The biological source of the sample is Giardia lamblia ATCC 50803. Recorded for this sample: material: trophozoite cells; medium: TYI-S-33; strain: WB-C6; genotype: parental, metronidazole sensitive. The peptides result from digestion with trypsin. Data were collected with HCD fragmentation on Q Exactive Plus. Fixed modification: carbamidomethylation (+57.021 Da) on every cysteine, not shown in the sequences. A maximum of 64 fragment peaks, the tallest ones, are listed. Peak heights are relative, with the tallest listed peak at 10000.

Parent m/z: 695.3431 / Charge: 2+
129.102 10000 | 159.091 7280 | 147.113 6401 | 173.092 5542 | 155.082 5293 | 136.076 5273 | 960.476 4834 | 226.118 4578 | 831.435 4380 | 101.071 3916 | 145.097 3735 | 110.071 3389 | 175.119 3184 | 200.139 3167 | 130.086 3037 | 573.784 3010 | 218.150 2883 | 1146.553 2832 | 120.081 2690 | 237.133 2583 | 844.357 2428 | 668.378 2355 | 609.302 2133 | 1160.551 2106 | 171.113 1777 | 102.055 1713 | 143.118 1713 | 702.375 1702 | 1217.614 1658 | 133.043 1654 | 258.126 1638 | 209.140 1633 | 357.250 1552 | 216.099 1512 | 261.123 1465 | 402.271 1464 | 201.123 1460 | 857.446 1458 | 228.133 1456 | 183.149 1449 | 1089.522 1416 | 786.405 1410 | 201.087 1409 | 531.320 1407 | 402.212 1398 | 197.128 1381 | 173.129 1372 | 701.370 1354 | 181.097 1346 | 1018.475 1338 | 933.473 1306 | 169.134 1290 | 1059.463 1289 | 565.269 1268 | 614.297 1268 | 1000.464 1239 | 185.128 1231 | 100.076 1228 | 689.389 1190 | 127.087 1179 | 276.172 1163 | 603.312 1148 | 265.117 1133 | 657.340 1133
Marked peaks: y1 147.11, y2 218.15, y4 402.27, y5 531.32, y6 668.38, y7 831.44, y8 960.48, y9 1146.55, y9^2+ 573.78, y10^2+ 609.30, b2 173.09, b9 1059.46, y1-18 129.10, y1-17 130.09, y2-18 200.14, y2-17 201.12, y9-17^2+ 565.27, b2-18 155.08, b3-18 226.12, a2 145.10, internal AL 185.13, internal EA 201.09, internal AW 258.13, E immonium 102.06, H immonium 110.07, Y immonium 136.08, W immonium 159.09
Rank 1: ATAWEYHEALAK
Certainty: 99%
Competing matches: nothing close
Mods: none | Elemental formula: C64H92N16O19 | Explained intensity: 61% | Backbone bonds with an ion: 10 of 11 | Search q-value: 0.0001 | Protein: Uncharacterized protein (GL50803_0016507, A8BA49) | Position in protein: 95-106 | Neutral mass: 1388.672 Da